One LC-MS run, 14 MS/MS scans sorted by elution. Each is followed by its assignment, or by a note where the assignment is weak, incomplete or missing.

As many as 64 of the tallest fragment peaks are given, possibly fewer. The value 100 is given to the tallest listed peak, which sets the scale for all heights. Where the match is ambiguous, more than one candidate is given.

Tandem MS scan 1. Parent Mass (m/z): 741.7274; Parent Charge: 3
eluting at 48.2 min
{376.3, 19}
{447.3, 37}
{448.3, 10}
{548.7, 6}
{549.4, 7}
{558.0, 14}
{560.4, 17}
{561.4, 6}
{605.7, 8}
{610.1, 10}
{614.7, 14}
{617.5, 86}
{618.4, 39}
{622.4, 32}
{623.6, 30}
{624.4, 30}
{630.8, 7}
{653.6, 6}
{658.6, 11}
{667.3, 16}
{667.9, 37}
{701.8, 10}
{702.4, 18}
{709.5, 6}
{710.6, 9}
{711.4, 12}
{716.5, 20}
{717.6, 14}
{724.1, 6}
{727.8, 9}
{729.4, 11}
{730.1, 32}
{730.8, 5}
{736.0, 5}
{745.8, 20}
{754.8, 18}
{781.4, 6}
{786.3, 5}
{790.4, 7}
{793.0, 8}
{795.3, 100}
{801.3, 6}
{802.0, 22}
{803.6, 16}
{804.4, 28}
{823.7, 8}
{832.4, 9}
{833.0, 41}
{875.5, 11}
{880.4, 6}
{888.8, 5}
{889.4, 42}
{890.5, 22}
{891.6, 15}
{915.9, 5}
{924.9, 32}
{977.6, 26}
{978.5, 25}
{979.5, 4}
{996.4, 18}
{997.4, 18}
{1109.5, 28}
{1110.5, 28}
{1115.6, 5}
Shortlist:
#1 [TMT6plex]-YNN[Deamidated]GSTELHSSSVGLAK[TMT6plex] (0.85)
#2 [TMT6plex]-YN[Deamidated]NGSTELHSSSVGLAK[TMT6plex] (0.10)
The fragments leave the site open.
Taxon: Homo sapiens
Labelled peaks (best match): 376.3 is y1, 447.3 is y2, 560.4 is y3, 617.5 is y4, 716.5 is y5, 803.6 is y6, 890.5 is y7, 977.6 is y8, 558.0 is y9++, 729.4 is y12++, 801.3 is y14++, 622.4 is b3, 996.4 is b7, 1109.5 is b8, 623.6 is b9++, 667.3 is b10++, 832.4 is b14++, 924.9 is b16++, 448.3 is y2 M+1, 561.4 is y3 M+1, 618.4 is y4 M+1, 891.6 is y7 M+1

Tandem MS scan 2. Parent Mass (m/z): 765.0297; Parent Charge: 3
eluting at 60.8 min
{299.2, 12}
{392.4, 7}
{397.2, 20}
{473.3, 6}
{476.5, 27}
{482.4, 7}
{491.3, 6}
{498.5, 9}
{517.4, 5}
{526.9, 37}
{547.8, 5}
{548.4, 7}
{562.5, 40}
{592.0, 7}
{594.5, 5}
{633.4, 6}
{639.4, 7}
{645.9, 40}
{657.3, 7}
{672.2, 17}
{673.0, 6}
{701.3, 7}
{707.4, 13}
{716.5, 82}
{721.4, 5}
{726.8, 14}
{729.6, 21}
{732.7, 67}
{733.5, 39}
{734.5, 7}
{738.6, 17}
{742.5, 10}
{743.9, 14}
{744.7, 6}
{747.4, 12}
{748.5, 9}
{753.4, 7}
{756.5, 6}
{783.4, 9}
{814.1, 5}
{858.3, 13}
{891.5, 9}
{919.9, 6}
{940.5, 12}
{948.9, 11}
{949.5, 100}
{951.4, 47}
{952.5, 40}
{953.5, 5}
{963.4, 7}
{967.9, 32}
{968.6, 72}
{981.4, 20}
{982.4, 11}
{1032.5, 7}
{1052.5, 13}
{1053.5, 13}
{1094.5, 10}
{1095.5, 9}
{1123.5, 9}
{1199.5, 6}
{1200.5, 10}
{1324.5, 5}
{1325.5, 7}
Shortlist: no peptide assigned

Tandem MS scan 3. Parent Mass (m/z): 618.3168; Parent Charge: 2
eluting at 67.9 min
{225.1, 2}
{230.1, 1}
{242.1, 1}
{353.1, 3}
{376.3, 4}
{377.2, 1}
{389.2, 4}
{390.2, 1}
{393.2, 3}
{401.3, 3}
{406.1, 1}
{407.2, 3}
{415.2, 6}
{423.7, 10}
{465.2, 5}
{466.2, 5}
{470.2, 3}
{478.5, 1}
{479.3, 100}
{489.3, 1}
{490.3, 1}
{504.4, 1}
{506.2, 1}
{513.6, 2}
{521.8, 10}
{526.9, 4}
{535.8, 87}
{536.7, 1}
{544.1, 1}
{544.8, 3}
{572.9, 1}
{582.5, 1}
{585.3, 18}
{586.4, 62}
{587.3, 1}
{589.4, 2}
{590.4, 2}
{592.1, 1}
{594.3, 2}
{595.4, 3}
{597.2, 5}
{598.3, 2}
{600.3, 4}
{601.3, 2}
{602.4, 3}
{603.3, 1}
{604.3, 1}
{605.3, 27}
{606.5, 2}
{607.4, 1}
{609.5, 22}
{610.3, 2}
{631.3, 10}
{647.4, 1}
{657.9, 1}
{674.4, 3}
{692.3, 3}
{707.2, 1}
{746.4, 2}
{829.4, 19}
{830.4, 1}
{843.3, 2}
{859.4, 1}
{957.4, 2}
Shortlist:
#1 [TMT6plex]-YPDSHQLF (0.99)
Taxon: Homo sapiens; Cleavage: one end was not made by the enzyme
Labelled peaks: 407.2 is y3, 631.3 is y5, 843.3 is y7, 393.2 is b1, 605.3 is b3, 692.3 is b4, 829.4 is b5, 415.2 is b5++, 479.3 is b6++, 535.8 is b7++, 389.2 is y3-H2O, 674.4 is b4-H2O, 609.5 is prec-H2O++, 606.5 is b3 M+1, 830.4 is b5 M+1

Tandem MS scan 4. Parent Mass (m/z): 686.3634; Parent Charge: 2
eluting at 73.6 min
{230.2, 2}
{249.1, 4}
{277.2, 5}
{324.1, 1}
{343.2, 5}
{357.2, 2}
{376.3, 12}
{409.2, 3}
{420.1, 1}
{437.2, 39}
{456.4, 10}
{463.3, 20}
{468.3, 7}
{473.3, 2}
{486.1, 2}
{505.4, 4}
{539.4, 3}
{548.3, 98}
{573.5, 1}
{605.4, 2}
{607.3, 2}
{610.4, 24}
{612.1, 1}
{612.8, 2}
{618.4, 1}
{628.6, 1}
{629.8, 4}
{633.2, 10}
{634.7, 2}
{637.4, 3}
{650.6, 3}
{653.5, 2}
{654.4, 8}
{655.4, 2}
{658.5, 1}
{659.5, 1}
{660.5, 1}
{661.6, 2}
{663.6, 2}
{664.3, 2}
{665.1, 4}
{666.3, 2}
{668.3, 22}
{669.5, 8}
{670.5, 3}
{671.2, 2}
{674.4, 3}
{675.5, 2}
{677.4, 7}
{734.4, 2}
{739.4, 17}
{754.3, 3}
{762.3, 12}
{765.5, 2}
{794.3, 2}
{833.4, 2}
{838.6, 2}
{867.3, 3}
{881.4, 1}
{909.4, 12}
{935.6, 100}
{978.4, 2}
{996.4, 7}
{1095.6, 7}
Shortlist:
#1 LYC[Carbamidomethyl]PVEFSK[TMT6plex] (0.99)
Taxon: Homo sapiens
Labelled peaks: 376.3 is y1, 463.3 is y2, 610.4 is y3, 739.4 is y4, 838.6 is y5, 935.6 is y6, 468.3 is y6++, 1095.6 is y7, 548.3 is y7++, 629.8 is y8++, 277.2 is b2, 437.2 is b3, 633.2 is b5, 762.3 is b6, 909.4 is b7, 996.4 is b8, 249.1 is a2, 409.2 is a3, 677.4 is prec-H2O++

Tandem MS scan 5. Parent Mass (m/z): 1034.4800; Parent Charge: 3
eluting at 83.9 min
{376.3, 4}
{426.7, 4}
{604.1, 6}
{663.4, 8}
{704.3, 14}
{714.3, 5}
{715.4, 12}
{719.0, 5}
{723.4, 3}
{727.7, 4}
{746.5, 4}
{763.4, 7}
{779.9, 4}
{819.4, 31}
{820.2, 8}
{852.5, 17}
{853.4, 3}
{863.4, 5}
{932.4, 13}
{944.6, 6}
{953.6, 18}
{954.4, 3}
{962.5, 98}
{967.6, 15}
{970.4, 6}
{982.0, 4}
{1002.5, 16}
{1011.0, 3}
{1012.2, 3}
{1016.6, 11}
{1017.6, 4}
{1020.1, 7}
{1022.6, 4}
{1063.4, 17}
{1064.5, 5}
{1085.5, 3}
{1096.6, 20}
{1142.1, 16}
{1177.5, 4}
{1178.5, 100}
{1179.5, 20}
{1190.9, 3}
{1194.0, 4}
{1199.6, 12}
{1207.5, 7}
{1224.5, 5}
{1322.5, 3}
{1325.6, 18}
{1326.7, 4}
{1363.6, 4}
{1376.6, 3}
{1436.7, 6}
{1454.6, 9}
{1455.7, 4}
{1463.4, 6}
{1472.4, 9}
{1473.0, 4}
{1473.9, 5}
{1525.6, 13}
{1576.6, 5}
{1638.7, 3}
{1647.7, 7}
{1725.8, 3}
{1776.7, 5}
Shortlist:
#1 [TMT6plex]-GC[Carbamidomethyl]AADDIMDPTSLAETQEDHN[Ammonia-loss]GGQK[TMT6plex] (0.65)
#2 [TMT6plex]-GC[Carbamidomethyl]AADDIMDPTSLAETQEDHNGGQ[Ammonia-loss]K[TMT6plex] (0.05)
The fragments leave the site open.
Labelled peaks (best match): 376.3 is y1, 715.4 is y5, 852.5 is y6, 426.7 is y6++, 967.6 is y7, 1096.6 is y8, 1224.5 is y9, 1325.6 is y10, 663.4 is y10++, 1454.6 is y11, 1525.6 is y12, 763.4 is y12++, 1638.7 is y13, 1725.8 is y14, 863.4 is y14++, 962.5 is y16++, 1020.1 is y17++, 1085.5 is y18++, 1142.1 is y19++, 1199.6 is y20++, 704.3 is b5, 819.4 is b6, 932.4 is b7, 1063.4 is b8, 1178.5 is b9, 1376.6 is b11, 1576.6 is b13, 1647.7 is b14, 1776.7 is b15, 1194.0 is b20++, 1363.6 is b24++, 1207.5 is y9-NH3, 1436.7 is y11-H2O, 953.6 is y16-H2O++, 1011.0 is y17-H2O++, 723.4 is b12-H2O++, 779.9 is b13-H2O++, 853.4 is y6 M+1, 1064.5 is b8 M+1, 1179.5 is b9 M+1, 1326.7 is y10 M+1, 1455.7 is y11 M+1

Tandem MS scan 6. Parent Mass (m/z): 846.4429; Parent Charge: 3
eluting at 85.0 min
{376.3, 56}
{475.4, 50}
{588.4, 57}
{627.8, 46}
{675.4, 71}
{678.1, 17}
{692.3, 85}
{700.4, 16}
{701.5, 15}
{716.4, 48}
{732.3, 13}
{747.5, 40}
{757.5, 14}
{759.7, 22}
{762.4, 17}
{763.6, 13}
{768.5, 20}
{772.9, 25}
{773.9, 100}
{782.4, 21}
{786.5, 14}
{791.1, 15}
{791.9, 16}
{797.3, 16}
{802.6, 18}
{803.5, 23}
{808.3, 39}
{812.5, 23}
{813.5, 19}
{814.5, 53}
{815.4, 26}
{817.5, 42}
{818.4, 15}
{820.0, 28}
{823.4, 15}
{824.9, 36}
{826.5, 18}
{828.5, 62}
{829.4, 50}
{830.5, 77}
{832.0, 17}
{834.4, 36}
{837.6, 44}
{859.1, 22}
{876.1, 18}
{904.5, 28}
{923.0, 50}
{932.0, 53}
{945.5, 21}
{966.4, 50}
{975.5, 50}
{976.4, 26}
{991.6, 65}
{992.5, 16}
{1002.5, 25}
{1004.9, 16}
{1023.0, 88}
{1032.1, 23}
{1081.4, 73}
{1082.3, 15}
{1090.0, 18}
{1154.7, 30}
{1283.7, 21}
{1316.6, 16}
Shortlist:
#1 [TMT6plex]-IVSS[Formyl]SDVGHDEYSTQSLVK[TMT6plex] (0.35)
#2 [TMT6plex]-IVSSS[Formyl]DVGHDEYSTQSLVK[TMT6plex] (0.35)
#3 [TMT6plex]-IVS[Formyl]SSDVGHDEYSTQSLVK[TMT6plex] (0.10)
The fragments leave the site open.
Taxon: Homo sapiens
Labelled peaks (best match): 376.3 is y1, 475.4 is y2, 588.4 is y3, 675.4 is y4, 803.5 is y5, 991.6 is y7, 1154.7 is y8, 1283.7 is y9, 768.5 is y11++, 797.3 is y12++, 1004.9 is y16++, 945.5 is b7, 1002.5 is b8, 627.8 is b10++, 692.3 is b11++, 773.9 is b12++, 817.5 is b13++, 932.0 is b15++, 975.5 is b16++, 1032.1 is b17++, 1081.4 is b18++, 786.5 is y5-NH3, 828.5 is b6-H2O, 859.1 is b14-H2O++, 1023.0 is b17-H2O++, 992.5 is y7 M+1

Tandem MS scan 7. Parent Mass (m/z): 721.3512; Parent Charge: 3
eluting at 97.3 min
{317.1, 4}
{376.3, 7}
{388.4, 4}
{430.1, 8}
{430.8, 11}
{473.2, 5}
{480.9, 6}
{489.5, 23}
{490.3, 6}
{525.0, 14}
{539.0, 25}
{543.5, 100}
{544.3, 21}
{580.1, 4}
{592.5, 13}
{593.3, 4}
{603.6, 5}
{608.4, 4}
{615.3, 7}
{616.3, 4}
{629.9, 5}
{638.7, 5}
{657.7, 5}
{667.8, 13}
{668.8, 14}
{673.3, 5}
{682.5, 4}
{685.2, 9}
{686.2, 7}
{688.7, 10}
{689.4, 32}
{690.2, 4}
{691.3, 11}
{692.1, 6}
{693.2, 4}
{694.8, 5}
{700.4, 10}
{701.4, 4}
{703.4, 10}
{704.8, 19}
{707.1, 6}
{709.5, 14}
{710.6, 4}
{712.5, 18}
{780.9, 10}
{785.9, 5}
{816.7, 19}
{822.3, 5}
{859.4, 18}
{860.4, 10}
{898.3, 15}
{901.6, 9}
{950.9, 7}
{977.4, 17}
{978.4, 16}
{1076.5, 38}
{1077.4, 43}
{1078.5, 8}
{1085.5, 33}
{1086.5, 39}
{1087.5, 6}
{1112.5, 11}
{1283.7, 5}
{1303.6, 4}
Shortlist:
#1 [TMT6plex]-AWQC[Carbamidomethyl]SDVPEPAVC[Carbamidomethyl]GISR picked at isotope +1 (0.85)
Taxon: Homo sapiens
Labelled peaks: 691.3 is y6, 859.4 is y8, 430.1 is y8++, 1085.5 is y10, 543.5 is y10++, 615.3 is b3, 977.4 is b6, 1076.5 is b7, 539.0 is b7++, 700.4 is b10++, 673.3 is y6-H2O, 860.4 is y8 M+1

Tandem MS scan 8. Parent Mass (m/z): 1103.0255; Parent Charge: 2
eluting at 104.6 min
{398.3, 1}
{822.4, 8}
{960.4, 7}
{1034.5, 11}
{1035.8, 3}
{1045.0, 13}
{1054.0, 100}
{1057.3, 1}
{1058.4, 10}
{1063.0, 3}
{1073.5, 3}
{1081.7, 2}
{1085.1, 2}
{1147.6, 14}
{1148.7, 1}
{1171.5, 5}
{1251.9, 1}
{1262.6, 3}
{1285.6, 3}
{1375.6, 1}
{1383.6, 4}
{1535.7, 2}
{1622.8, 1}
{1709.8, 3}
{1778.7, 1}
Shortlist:
#1 [TMT6plex]-VS[Phospho]SSC[Carbamidomethyl]LDLPDSTEEK[TMT6plex] (0.90)
#2 [TMT6plex]-VSS[Phospho]SC[Carbamidomethyl]LDLPDSTEEK[TMT6plex] (0.05)
The fragments leave the site open.
Taxon: Homo sapiens
Labelled peaks (best match): 822.4 is y5, 1034.5 is y7, 1147.6 is y8, 1262.6 is y9, 1375.6 is y10, 1535.7 is y11, 1622.8 is y12, 1709.8 is y13, 1058.4 is b7, 1171.5 is b8, 1383.6 is b10, 1778.7 is y14-H3PO4, 398.3 is b2-H3PO4, 960.4 is b7-H3PO4, 1073.5 is b8-H3PO4, 1285.6 is b10-H3PO4, 1054.0 is prec-H3PO4++, 1148.7 is y8 M+1

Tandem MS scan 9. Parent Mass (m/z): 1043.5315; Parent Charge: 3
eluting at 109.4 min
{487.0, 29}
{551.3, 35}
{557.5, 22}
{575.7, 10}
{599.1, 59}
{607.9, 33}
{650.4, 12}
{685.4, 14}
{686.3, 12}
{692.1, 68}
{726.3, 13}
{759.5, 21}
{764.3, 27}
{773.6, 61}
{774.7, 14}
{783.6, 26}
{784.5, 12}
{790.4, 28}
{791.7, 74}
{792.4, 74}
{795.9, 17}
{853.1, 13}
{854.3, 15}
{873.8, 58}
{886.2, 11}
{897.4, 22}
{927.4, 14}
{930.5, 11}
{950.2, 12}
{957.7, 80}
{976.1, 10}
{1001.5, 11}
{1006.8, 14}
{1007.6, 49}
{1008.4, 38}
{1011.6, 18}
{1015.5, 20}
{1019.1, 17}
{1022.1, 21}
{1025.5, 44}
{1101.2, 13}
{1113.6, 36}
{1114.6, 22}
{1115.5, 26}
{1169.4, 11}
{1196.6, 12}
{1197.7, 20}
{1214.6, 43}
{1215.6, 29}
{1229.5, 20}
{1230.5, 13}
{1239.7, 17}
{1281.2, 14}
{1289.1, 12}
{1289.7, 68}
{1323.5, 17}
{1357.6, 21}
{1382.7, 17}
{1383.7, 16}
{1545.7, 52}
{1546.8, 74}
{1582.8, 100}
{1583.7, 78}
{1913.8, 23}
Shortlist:
#1 [TMT6plex]-YHLM[Oxidation]PIITPAYPQQNSTYNVSTSTR picked at isotope +1 (0.98)
Taxon: Homo sapiens
Labelled peaks: 551.3 is y5, 650.4 is y6, 764.3 is y7, 927.4 is y8, 1115.5 is y10, 1229.5 is y11, 1357.6 is y12, 1582.8 is y14, 791.7 is y14++, 873.8 is y15++, 1913.8 is y17, 957.7 is y17++, 1169.4 is y21++, 790.4 is b4, 1113.6 is b7, 557.5 is b7++, 1214.6 is b8, 607.9 is b8++, 1382.7 is b10, 692.1 is b10++, 1545.7 is b11, 773.6 is b11++, 886.2 is b13++, 950.2 is b14++, 1101.2 is b17++, 1239.7 is b19++, 1289.1 is b20++, 1196.6 is b8-H2O, 1114.6 is b7 M+1, 1215.6 is b8 M+1, 1230.5 is y11 M+1, 1383.7 is b10 M+1, 1583.7 is y14 M+1

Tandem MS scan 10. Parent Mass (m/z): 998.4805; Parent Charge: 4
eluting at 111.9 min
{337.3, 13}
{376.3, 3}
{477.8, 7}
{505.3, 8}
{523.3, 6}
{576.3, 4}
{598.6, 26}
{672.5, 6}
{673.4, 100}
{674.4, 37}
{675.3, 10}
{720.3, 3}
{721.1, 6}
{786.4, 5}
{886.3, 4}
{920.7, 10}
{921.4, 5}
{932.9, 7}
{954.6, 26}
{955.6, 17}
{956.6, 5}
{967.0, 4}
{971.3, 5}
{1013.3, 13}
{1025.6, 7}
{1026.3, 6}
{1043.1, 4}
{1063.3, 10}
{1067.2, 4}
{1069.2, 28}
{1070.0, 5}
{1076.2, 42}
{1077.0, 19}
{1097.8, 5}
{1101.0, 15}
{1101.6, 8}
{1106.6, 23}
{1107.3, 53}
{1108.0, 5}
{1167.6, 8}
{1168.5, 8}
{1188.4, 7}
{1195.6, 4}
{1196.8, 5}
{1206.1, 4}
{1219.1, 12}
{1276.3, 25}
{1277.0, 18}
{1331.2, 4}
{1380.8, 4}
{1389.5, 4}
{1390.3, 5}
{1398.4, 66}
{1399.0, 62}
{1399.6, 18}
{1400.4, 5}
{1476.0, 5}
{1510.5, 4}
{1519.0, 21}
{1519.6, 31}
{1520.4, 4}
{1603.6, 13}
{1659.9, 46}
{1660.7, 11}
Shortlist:
#1 [TMT6plex]-DFC[Carbamidomethyl]VHGGAGGGAGSSGGSSSQTPSTDPFPGSPAIPAEK[TMT6plex] picked at isotope +1 (0.55)
#2 [TMT6plex]-DFC[Carbamidomethyl]VHGGAGGGAGSSGGSSSQ[Deamidated]TPSTDPFPGSPAIPAEK[TMT6plex] (0.25)
A deamidated peptide is hard to tell from a heavier isotope of the unmodified one.
Labelled peaks (best match): 376.3 is y1, 505.3 is y2, 576.3 is y3, 673.4 is y4, 337.3 is y4++, 786.4 is y5, 954.6 is y7, 477.8 is y7++, 1195.6 is y10, 598.6 is y10++, 720.3 is y12++, 920.7 is y16++, 971.3 is y17++, 1603.6 is b16, 1025.6 is b21++, 1076.2 is b22++, 1276.3 is b26++, 1398.4 is b28++, 1519.0 is b31++, 674.4 is y4 M+1, 955.6 is y7 M+1

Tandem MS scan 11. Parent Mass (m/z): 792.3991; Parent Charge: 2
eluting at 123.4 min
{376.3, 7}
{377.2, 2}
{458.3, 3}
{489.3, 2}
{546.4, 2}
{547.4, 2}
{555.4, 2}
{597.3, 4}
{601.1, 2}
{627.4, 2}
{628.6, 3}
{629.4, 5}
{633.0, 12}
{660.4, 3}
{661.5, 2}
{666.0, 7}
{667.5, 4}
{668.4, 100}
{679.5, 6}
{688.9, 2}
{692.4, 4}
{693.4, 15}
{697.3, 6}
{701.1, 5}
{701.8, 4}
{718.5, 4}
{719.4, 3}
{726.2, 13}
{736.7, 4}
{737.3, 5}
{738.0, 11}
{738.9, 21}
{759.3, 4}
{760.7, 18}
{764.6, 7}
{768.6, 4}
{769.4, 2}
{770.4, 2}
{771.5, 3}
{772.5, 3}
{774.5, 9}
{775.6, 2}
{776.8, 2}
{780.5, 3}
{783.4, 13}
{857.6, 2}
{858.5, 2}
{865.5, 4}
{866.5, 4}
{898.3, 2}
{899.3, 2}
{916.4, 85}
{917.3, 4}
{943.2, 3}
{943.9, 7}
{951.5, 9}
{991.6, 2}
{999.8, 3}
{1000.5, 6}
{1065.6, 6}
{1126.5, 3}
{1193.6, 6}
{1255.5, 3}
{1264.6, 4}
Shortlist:
#1 [TMT6plex]-VEPIPWNQAEGD (0.99)
Taxon: Homo sapiens; Cleavage: one end was not made by the enzyme
Labelled peaks: 916.4 is y8, 1126.5 is y10, 1255.5 is y11, 458.3 is b2, 555.4 is b3, 668.4 is b4, 951.5 is b6, 1065.6 is b7, 1193.6 is b8, 1264.6 is b9, 898.3 is y8-H2O, 783.4 is prec-H2O++, 917.3 is y8 M+1

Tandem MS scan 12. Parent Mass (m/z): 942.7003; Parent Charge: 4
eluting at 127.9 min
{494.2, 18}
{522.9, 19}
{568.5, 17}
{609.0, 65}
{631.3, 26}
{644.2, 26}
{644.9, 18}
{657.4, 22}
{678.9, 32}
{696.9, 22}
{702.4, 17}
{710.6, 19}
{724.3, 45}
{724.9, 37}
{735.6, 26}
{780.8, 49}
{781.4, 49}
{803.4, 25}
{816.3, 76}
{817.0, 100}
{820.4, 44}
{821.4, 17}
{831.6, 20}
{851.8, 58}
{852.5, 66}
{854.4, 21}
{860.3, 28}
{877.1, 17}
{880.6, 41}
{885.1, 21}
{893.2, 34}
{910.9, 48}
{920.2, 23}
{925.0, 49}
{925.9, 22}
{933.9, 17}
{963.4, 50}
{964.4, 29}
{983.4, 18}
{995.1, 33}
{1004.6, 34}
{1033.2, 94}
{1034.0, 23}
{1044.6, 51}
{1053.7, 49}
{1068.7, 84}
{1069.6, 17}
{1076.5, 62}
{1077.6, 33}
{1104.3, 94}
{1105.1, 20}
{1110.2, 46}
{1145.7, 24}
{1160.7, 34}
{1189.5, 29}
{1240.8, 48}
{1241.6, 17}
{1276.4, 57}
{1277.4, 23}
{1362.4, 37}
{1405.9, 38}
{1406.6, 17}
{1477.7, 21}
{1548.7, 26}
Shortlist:
#1 [TMT6plex]-C[Carbamidomethyl]PVAYHSGDAC[Carbamidomethyl]LAAGC[Carbamidomethyl]SVIASNSIIC[Carbamidomethyl]TAHFTAR picked at isotope +1 (0.99)
Taxon: Homo sapiens
Labelled peaks: 494.2 is y4, 631.3 is y5, 702.4 is y6, 803.4 is y7, 963.4 is y8, 1076.5 is y9, 1477.7 is y13, 1548.7 is y14, 831.6 is y15++, 1004.6 is y18++, 1033.2 is y19++, 1068.7 is y20++, 1104.3 is y21++, 1160.7 is y22++, 1240.8 is y23++, 1276.4 is y24++, 1362.4 is y26++, 1405.9 is y27++, 983.4 is y28+++, 657.4 is b4, 820.4 is b5, 522.9 is b7++, 609.0 is b9++, 644.2 is b10++, 724.3 is b11++, 780.8 is b12++, 880.6 is b15++, 1053.7 is b18++, 1110.2 is b19++, 1145.7 is b20++, 995.1 is b17-H2O++, 1044.6 is b7 or b18-H2O++, 1189.5 is y10 or b21++, 821.4 is b5 M+1, 964.4 is y8 M+1, 1077.6 is y9 M+1

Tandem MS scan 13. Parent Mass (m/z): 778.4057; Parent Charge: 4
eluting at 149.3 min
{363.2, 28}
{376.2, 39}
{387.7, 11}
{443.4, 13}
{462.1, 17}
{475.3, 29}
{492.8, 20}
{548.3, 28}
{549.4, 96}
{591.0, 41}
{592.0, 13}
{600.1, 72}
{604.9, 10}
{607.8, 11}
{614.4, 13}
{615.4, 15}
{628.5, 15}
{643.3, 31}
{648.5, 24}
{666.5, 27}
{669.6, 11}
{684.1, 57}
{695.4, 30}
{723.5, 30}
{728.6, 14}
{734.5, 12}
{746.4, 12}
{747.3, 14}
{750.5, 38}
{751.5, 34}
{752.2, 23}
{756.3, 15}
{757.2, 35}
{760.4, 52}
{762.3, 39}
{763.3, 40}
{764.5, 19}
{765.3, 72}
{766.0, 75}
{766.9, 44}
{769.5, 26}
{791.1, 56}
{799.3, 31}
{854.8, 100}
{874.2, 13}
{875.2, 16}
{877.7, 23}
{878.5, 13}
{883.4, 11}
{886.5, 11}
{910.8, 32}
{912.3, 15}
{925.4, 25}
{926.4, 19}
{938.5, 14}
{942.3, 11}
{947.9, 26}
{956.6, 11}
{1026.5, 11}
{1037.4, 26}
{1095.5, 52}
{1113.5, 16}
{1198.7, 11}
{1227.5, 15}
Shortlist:
#1 [TMT6plex]-YHLMPIITPAYPQQNSTYNVSVSTR picked at isotope +1 (0.98)
Taxon: Homo sapiens
Labelled peaks: 363.2 is y3, 462.1 is y4, 549.4 is y5, 762.3 is y7, 925.4 is y8, 1026.5 is y9, 1113.5 is y10, 1227.5 is y11, 614.4 is y11++, 791.1 is y14++, 956.6 is y17++, 643.3 is b3, 387.7 is b4++, 492.8 is b6++, 1198.7 is b8, 600.1 is b8++, 684.1 is b10++, 765.3 is b11++, 942.3 is b14++, 615.4 is a3, 746.4 is a4, 648.5 is y6 or b9++, 926.4 is y8 M+1

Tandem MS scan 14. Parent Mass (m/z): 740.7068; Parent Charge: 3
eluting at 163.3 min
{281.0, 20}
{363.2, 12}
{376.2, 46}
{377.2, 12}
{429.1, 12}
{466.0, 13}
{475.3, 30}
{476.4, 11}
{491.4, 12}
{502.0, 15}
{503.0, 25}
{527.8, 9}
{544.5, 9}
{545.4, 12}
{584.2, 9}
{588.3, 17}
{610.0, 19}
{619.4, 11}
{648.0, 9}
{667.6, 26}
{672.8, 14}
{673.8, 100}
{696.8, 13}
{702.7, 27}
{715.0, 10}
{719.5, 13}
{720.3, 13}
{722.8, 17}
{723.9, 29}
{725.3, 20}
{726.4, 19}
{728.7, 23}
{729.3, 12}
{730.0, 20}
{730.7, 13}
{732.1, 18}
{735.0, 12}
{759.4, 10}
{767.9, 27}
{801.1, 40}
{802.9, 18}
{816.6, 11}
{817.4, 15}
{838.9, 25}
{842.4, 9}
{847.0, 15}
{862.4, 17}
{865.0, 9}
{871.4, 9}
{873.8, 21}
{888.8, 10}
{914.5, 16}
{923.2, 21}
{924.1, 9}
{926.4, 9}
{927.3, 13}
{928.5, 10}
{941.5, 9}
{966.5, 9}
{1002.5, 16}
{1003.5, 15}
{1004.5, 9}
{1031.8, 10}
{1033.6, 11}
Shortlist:
#1 [TMT6plex]-SN[Deamidated]ILTLMYQC[Carbamidomethyl]M[Oxidation]QDK[TMT6plex] (0.55)
Labelled peaks: 376.2 is y1, 491.4 is y2, 619.4 is y3, 926.4 is y5, 545.4 is b3, 759.4 is b5, 584.2 is b8++, 648.0 is b9++, 801.1 is b11++, 923.2 is b13++, 735.0 is prec-H2O+++, 377.2 is y1 M+1

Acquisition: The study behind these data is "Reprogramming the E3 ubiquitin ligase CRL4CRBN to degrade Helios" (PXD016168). The sample under study is from Homo sapiens. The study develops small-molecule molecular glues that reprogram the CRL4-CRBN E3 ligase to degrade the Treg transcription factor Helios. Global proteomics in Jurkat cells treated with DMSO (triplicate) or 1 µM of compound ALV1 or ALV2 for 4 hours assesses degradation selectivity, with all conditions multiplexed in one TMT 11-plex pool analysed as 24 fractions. The sample: run type: fraction series; strain: Jurkat; material: cells; health: T-cell acute lymphoblastic leukemia cell line; time: 4 hours; tmt channels: vehicle (DMSO) x3, ALV1 1 µM, ALV2 1 µM; fraction: 4. Proteolytic enzyme: trypsin. The peptide ions were fragmented by CID; the mass spectrometer was Orbitrap Fusion Lumos. Fragment tolerance: 0.5 m/z.